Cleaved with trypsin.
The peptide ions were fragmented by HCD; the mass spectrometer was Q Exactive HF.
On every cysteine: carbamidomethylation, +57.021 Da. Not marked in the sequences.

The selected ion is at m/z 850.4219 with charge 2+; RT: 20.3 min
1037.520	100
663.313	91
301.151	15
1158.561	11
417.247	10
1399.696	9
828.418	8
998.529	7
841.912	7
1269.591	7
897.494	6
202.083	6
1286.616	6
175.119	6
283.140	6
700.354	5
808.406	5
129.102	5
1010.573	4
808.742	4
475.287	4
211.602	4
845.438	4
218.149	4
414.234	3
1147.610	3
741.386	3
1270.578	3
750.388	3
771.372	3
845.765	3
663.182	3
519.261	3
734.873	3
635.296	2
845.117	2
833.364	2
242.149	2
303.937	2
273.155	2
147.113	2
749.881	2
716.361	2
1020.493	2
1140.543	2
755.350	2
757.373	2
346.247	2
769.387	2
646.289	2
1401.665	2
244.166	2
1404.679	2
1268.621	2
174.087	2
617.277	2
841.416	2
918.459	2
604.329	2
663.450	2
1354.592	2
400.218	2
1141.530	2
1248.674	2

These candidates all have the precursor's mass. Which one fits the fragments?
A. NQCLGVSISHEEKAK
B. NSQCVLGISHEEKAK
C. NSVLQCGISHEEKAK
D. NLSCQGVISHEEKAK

C - NSVLQCGISHEEKAK. Ion matches (b and y): 8 for A, 11 for B, 17 for C and 8 for D.

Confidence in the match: confident, 99%
Fragment matches:
b3 301.151
y10 1158.561
y12 1399.696
y7 828.418
y9 998.529
precursor-NH3²⁺ 841.912
y11-NH3 1269.591
b2 202.083
y11 1286.616
b3-H2O 283.140
y12²⁺ 700.354
y1-H2O 129.102
y4 475.287
y2 218.149
b4 414.234
y6 741.386
y13²⁺ M+1 750.388
y11-NH3²⁺ 635.296
a3 273.155
y1 147.113
y13²⁺ 749.881
y10-H2O 1140.543
y3 346.247
y11-H2O 1268.621
a2 174.087
precursor-H2O²⁺ 841.416
y5 604.329
b12 1354.592
y10-NH3 1141.530